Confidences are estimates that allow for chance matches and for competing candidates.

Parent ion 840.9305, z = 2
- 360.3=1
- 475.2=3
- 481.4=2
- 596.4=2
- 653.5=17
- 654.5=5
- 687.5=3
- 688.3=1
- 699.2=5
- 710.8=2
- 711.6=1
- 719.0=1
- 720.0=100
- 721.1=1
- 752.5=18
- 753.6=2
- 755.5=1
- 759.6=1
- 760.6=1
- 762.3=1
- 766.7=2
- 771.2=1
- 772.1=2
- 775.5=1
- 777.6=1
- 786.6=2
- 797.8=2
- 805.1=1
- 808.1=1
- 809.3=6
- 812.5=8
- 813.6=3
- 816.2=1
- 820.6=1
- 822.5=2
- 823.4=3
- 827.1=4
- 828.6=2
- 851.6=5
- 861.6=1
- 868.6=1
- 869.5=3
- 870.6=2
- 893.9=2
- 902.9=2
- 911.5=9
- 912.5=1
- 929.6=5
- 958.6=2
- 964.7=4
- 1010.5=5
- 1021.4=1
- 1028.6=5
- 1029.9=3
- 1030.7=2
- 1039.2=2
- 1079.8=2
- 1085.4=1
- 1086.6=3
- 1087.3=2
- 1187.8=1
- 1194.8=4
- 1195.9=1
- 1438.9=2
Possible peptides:
  EIPM[+15.9949]DDLVVGDIVHL: toss-up, 50%
  ELPM[+15.9949]DDLVVGDIVHL: toss-up, 50%
I/L variants: identical fragment masses.
Measured neutral mass: 1679.846 Da
Peak assignments for the leading candidate:
- 360.3=1 "none"
- 475.2=3 "none"
- 481.4=2 "y4"
- 596.4=2 "none"
- 653.5=17 "y6"
- 654.5=5 "y6 M+1"
- 687.5=3 "none"
- 688.3=1 "none"
- 699.2=5 "b6-H2O"
- 710.8=2 "none"
- 711.6=1 "none"
- 719.0=1 "none"
- 720.0=100 "y13++"
- 721.1=1 "none"
- 752.5=18 "y7"
- 753.6=2 "y7 M+1"
- 755.5=1 "none"
- 759.6=1 "none"
- 760.6=1 "none"
- 762.3=1 "none"
- 766.7=2 "none"
- 771.2=1 "none"
- 772.1=2 "none"
- 775.5=1 "none"
- 777.6=1 "none"
- 786.6=2 "none"
- 797.8=2 "none"
- 805.1=1 "none"
- 808.1=1 "none"
- 809.3=6 "none"
- 812.5=8 "b7-H2O"
- 813.6=3 "b7-H2O M+1"
- 816.2=1 "none"
- 820.6=1 "none"
- 822.5=2 "none"
- 823.4=3 "none"
- 827.1=4 "none"
- 828.6=2 "none"
- 851.6=5 "y8"
- 861.6=1 "none"
- 868.6=1 "none"
- 869.5=3 "none"
- 870.6=2 "none"
- 893.9=2 "none"
- 902.9=2 "none"
- 911.5=9 "b8-H2O"
- 912.5=1 "b8-H2O M+1"
- 929.6=5 "b8"
- 958.6=2 "none"
- 964.7=4 "y9"
- 1010.5=5 "b9-H2O"
- 1021.4=1 "none"
- 1028.6=5 "b9"
- 1029.9=3 "none"
- 1030.7=2 "none"
- 1039.2=2 "none"
- 1079.8=2 "y10"
- 1085.4=1 "none"
- 1086.6=3 "none"
- 1087.3=2 "none"
- 1187.8=1 "none"
- 1194.8=4 "y11"
- 1195.9=1 "y11 M+1"
- 1438.9=2 "none"

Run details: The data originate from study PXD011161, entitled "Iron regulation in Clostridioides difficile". Taxonomy: Clostridioides difficile 050-P50-2011. Recorded for this sample: material: cells (cytoplasmic proteome); genotype: wild type; treatment: high iron; dose: 15 µM iron; time: exponential growth phase; medium: Clostridium difficile minimal medium (CDMM). Protease: trypsin. MS2 spectra: CID, acquired on LTQ Orbitrap Elite. Expect fragment mass errors of up to 0.5 m/z.